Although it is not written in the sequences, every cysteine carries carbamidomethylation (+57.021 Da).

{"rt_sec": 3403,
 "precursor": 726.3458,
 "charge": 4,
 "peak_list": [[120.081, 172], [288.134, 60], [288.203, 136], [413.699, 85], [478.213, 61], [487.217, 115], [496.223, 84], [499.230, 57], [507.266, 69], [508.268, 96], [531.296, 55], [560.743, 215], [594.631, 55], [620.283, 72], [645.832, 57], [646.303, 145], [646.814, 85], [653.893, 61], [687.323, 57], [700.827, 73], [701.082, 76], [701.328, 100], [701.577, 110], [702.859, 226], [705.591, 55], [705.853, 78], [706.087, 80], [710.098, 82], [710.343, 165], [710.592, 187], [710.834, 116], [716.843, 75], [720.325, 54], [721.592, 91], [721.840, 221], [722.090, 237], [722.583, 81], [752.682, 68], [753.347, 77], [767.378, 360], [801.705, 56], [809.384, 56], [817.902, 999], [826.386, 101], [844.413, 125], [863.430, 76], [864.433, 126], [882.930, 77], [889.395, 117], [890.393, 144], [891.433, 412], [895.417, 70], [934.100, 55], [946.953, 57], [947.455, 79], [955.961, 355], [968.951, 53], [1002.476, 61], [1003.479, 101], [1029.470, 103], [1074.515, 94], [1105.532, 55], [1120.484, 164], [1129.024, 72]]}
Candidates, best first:
* TPYHFPTM(ox)EFTENNDRTVCKEIR via the M+1 peak [0.90]
Elemental formula: C125H189N35O41S2
Calculated monoisotopic mass: 2900.3222 Da
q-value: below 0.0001
Peak assignments: 120.081 [immonium F], 288.203 [y2], 413.699 [b7-H2O²⁺], 487.217 [b8-H2O²⁺], 496.223 [b8²⁺], 499.230 [b4], 531.296 [y8²⁺], 560.743 [b9²⁺], 594.631 [y14³⁺], 645.832 [y10²⁺], 646.303 [b5], 700.827 [y22⁴⁺], 701.082 [y22⁴⁺ isotope], 701.328 [y22⁴⁺ 2nd isotope], 701.577 [y22⁴⁺ 3rd isotope], 702.859 [y11²⁺], 720.325 [y17³⁺], 721.592 [parent-H2O⁴⁺], 721.840 [parent-NH3⁴⁺], 722.090 [parent-NH3⁴⁺ isotope], 752.682 [y18³⁺], 767.378 [y12²⁺], 801.705 [y19³⁺], 809.384 [y13-NH3²⁺], 817.902 [y13²⁺], 826.386 [b7-H2O], 844.413 [b7], 882.930 [y14-NH3²⁺], 891.433 [y14²⁺], 934.100 [y22³⁺], 946.953 [y15-H2O²⁺], 947.455 [y15-NH3²⁺], 955.961 [y15²⁺], 1029.470 [y16²⁺], 1120.484 [b9]

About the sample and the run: Proteins were digested with trypsin. Instrument used: Orbitrap Fusion Lumos. Fragmentation used: HCD.